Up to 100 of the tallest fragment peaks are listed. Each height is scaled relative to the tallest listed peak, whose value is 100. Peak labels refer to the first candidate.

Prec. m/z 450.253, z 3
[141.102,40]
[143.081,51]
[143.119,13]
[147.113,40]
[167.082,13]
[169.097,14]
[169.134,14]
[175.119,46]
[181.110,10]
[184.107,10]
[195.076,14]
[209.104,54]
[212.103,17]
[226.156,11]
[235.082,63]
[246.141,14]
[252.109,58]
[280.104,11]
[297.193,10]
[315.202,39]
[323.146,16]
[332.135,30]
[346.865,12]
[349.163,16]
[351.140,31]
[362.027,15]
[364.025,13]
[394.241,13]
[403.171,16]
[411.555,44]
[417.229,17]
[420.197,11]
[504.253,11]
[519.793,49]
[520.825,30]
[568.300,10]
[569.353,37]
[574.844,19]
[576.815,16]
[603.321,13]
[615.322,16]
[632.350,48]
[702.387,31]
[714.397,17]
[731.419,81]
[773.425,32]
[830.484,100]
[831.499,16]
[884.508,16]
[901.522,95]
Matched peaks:
- 147.11: y1
- 632.35: y5
- 731.42: y6
- 830.48: y7
- 901.52: y8
- 519.79: y9++
- 346.87: y9+++
- 576.82: y10++
- 417.23: y11+++
- 615.32: y5-NH3
- 714.40: y6-NH3
- 568.30: y10-NH3++
- 169.13: a2
- 323.15: int. NHA
- 349.16: int. PNH
- 420.20: int. PNHA
Possible sequences: {"VPNHAVVSRQNK": "very strong"}
Chemical formula: C57H97N21O17
From protein: Transferrin (TF, F6PKE1)
Neutral mass: 1347.737 Da

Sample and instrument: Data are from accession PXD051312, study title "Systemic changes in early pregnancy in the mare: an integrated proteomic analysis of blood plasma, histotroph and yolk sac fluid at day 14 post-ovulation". Species: Equus caballus. Peptides were produced with trypsin as the protease. Which fragmentation method? HCD.